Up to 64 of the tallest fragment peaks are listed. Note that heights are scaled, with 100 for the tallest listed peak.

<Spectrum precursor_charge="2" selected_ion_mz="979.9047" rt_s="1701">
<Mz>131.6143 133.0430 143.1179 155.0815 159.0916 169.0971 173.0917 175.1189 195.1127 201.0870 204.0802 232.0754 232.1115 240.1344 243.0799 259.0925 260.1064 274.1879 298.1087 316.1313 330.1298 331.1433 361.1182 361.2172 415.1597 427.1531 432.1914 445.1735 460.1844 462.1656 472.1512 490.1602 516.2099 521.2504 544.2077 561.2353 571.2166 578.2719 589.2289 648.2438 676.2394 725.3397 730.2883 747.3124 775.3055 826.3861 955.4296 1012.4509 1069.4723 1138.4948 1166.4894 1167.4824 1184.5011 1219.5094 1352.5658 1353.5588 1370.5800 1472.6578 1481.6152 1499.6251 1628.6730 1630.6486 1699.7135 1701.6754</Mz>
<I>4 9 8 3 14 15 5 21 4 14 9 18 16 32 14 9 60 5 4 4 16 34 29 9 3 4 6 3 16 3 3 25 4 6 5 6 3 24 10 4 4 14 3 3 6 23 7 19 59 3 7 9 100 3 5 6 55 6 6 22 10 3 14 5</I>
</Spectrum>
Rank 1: VC[Carbamidomethyl]AEEWN[Deamidated]GGETFGC[Carbamidomethyl]SVR (99%)
PTMs: carbamidomethylation on C2, deamidation on N7 and carbamidomethylation on C14 | Theoretical neutral mass: 1957.7935 Da | Error: +0.7 ppm | Share of listed intensity explained: 85% | Bond coverage: 15 of 16 | Source protein: Ig-like domain-containing protein (A0A8V0XEJ5) | Position in protein: 187-203 | Taxon: Gallus gallus
Annotated peaks: y11+ = 1184.50, b2+ = 260.11, y10+ = 1069.47, y12+ = 1370.58, b3+ = 331.14, int C[Carbamidomethyl]AE = 361.12, int C[Carbamidomethyl]AEE = 490.16, y5+ = 578.27, y7+ = 826.39, y13+ = 1499.63, y1+ = 175.12, y9+ = 1012.45, int C[Carbamidomethyl]A = 232.08, int AEE = 330.13, a2+ = 232.11, b4+ = 460.18, y6+ = 725.34, int AE = 201.09, y15+ = 1699.71, Imm-W = 159.09, b5+ = 589.23, y14+ = 1628.67, int EE = 259.09, y3+ = 361.22, y11-NH3+ = 1167.48, Imm-C(cam) = 133.04, int C[Carbamidomethyl]A-CO = 204.08, y8+ = 955.43, y11-H2O+ = 1166.49, a5+ = 561.24, b6+ = 775.31, y13-H2O+ = 1481.62, a4+ = 432.19, y4+ = 521.25, y12-NH3+ = 1353.56, int AE-CO = 173.09, y12-H2O+ = 1352.57, y2+ = 274.19, int EW = 316.13, int AEEW = 516.21, a6+ = 747.31, int EEW = 445.17, b5-H2O+ = 571.22

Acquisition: Cleaved with trypsin. Fragment spectra were generated by HCD and measured on Q Exactive HF.